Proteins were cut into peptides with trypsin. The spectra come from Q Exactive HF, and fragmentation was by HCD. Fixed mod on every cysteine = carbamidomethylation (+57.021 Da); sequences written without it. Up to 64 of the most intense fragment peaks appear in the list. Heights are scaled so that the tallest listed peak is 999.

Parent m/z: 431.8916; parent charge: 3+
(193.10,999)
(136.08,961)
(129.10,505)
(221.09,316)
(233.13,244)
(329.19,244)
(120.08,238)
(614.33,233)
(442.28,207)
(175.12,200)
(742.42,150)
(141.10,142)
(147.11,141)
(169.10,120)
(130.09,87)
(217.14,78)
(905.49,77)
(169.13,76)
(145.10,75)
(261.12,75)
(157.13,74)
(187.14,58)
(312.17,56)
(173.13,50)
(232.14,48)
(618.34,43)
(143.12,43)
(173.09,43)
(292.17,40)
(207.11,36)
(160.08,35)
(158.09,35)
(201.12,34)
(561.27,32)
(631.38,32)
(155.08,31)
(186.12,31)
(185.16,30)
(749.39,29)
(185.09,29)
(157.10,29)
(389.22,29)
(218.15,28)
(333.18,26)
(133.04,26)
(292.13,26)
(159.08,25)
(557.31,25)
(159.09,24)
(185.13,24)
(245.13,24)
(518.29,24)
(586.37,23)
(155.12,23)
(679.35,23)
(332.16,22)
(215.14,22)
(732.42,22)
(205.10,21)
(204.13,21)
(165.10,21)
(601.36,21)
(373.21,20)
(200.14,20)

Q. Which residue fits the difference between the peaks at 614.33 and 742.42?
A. The residue matching the gap of 128.09 is lysine (K), residue mass 128.09.

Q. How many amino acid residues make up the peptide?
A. It contains 12 residues.

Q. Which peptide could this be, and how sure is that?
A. GYAPYKGDIPGR
P(correct): 0.99

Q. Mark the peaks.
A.
- y1, 175.12
- y2, 232.14
- y3, 329.19
- y3^2+, 165.10
- y4, 442.28
- y5, 557.31
- y6, 614.33
- y7, 742.42
- y8, 905.49
- b2, 221.09
- b3, 292.13
- y1-NH3, 158.09
- y3-NH3, 312.17
- b6-NH3^2+, 332.16
- a2, 193.10
- internal-AP-CO, 141.10
- internal-PG, 155.08
- internal-AP, 169.10
- internal-KG, 186.12
- internal-PY-CO, 233.13
- internal-PY, 261.12
- internal-YK, 292.17
- internal-PYK, 389.22
- internal-PYKGD, 561.27
- Imm-Y, 136.08

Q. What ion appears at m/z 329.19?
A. The signal at m/z 329.19 corresponds to y3, namely the last 3 residues (PGR), charge 1+.

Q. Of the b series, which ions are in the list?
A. b2 and b3.

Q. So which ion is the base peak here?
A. m/z 193.10, ion a2, the first 2 residues (GY), charge 1+, minus CO.